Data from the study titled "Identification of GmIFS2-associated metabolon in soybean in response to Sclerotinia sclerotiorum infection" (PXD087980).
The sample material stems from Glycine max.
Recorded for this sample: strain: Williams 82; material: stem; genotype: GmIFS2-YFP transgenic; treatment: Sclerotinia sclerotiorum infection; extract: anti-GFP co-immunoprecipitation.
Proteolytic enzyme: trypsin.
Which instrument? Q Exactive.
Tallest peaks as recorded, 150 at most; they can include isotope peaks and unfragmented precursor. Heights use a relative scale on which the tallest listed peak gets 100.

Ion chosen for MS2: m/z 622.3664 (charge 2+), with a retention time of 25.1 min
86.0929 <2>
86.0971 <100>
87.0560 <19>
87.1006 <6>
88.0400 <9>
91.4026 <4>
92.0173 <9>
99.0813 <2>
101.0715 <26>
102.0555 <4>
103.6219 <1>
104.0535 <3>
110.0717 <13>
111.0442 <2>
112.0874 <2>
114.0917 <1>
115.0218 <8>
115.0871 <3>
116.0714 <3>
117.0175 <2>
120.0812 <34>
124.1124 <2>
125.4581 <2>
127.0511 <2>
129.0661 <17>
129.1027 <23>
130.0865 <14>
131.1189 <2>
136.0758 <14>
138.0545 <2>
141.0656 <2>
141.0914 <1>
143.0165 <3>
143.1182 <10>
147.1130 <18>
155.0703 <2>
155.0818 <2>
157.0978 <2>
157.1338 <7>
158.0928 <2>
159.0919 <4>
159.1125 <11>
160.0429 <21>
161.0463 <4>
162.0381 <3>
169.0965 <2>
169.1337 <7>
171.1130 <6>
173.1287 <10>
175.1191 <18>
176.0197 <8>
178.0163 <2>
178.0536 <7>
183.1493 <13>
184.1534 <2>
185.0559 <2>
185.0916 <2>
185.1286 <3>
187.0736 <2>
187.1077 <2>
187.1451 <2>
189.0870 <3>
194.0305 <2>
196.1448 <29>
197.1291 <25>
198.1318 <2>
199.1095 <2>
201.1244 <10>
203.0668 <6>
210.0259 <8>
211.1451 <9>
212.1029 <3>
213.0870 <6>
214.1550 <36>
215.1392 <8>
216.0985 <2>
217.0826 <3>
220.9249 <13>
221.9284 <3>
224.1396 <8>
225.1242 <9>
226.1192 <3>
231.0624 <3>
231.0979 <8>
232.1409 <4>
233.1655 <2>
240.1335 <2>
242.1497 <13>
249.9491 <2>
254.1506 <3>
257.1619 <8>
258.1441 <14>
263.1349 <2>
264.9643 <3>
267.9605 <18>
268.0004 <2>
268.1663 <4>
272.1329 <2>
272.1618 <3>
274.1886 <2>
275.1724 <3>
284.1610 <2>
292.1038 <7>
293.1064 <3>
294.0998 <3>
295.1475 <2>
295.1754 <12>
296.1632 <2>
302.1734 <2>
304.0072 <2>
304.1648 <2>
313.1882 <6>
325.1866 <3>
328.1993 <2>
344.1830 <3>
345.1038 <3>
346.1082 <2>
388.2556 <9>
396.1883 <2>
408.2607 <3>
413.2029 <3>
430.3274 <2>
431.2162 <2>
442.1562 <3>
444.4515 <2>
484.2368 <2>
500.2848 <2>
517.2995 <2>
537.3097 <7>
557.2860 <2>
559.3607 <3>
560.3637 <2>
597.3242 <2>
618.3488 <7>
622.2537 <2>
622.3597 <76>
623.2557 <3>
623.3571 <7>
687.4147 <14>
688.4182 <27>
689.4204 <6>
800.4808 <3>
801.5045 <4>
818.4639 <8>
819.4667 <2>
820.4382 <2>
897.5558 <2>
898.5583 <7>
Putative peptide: QIALSLTELQK, 99%
Modified residues: none | Molecular formula: C55H98N14O18 | Monoisotopic mass: 1242.7184 Da | Precursor mass error: -0.1 ppm | Matched intensity: 33% | Residues the ladder does not order: Q1-I2, S5-L6
Annotation:
ion	m/z
y1	147.11
y2	275.17
y3	388.26
y4	517.30
y5	618.35
y7	818.46
b2	242.15
b3	313.19
y1-H2O	129.10
y1-NH3	130.09
y2-H2O	257.16
y2-NH3	258.14
b2-H2O	224.14
b2-NH3	225.12
b3-H2O	295.18
b3-NH3	296.16
b4-H2O	408.26
a1	101.07
a2	214.16
internal-ALS-H2O	254.15
internal-ALS	272.16
internal-SLT-H2O	284.16
internal-SLT	302.17
internal-LTE	344.18
internal-SLTE	431.22
immonium L/I	86.10
immonium E	102.06
immonium L/I 13C	87.10
y7 13C	819.47